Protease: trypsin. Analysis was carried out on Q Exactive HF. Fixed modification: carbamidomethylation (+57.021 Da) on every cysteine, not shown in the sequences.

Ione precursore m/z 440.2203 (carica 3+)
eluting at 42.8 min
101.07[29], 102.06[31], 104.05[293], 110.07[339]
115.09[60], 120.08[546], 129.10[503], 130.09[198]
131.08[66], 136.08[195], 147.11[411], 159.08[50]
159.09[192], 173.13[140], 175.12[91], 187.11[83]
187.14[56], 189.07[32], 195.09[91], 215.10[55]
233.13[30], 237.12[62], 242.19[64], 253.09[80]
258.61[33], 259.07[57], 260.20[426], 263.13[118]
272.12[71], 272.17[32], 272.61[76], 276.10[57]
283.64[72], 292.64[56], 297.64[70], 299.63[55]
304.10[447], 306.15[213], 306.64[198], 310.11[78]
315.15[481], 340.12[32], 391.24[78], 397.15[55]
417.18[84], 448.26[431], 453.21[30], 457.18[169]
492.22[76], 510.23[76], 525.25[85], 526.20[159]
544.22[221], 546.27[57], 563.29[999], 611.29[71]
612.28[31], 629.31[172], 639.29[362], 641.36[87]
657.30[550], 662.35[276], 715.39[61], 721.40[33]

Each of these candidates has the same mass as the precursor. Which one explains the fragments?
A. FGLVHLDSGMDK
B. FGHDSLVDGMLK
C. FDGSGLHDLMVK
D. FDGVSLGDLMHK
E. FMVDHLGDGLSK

B fits best.

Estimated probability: 0.99
Peaks accounted for:
y1+: 147.11
y2+: 260.20
y3+: 391.24
y4+: 448.26
y5+: 563.29
y6+: 662.35
b4+: 457.18
b5+: 544.22
b5++: 272.61
b6+: 657.30
y1-H2O+: 129.10
y1-NH3+: 130.09
y2-H2O+: 242.19
b5-H2O+: 526.20
b6-H2O+: 639.29
a6+: 629.31
int(VD-CO): 187.11
int(GM): 189.07
int(GH): 195.09
int(VD): 215.10
int(HD): 253.09
int(VDG): 272.12
int(DGM): 304.10
int(GHD): 310.11
int(HDS): 340.12
int(GHDS): 397.15
int(DGML): 417.18
imm. M: 104.05
imm. H: 110.07
imm. F: 120.08